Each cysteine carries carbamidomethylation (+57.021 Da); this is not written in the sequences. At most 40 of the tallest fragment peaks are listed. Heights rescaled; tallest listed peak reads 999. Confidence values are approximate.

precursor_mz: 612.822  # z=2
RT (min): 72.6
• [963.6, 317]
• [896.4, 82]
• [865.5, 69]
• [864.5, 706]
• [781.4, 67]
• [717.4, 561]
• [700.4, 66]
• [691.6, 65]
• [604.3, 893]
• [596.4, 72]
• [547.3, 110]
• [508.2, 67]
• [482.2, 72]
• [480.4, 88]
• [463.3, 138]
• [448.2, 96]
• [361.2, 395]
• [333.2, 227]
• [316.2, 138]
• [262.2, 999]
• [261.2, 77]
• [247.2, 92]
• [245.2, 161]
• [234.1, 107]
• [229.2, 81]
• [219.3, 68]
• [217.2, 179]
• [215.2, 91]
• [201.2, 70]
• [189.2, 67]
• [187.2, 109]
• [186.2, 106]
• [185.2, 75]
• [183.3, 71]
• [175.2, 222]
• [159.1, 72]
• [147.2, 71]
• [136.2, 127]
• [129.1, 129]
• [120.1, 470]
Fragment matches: y1 +R 175.2; y4 +DSA 448.2; y5 +V 547.3; y6 +G 604.3; y7 +I 717.4; y8 +F 864.5; y9 +V 963.6; y9(2+) 482.2; b2 +FN 262.2; b3 +V 361.2; b4 +F 508.2; y2-17 229.2; y3-17 316.2; y7-17 700.4; b2-17 245.2; a2 234.1; a4 480.4; y3 or a3 333.2; y8 isotope 865.5
Best match: FNVFIGVDSAR
Confidence: secure, 99%
Competing matches: none
Theoretical neutral mass: 1223.6299 Da
Explained intensity: 70%
Precursor neutral mass: 1223.629 Da
Order not fixed by the main ion series: F1-N2, D8-A10

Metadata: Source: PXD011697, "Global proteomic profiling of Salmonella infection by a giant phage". Sample details: organism: Salmonella enterica serovar Typhimurium; material: cells; medium: M9CA medium with glucose. The peptides come from proteins digested with trypsin. Acquisition was done on Orbitrap Fusion Lumos. Expect fragment mass errors of up to 0.5 m/z.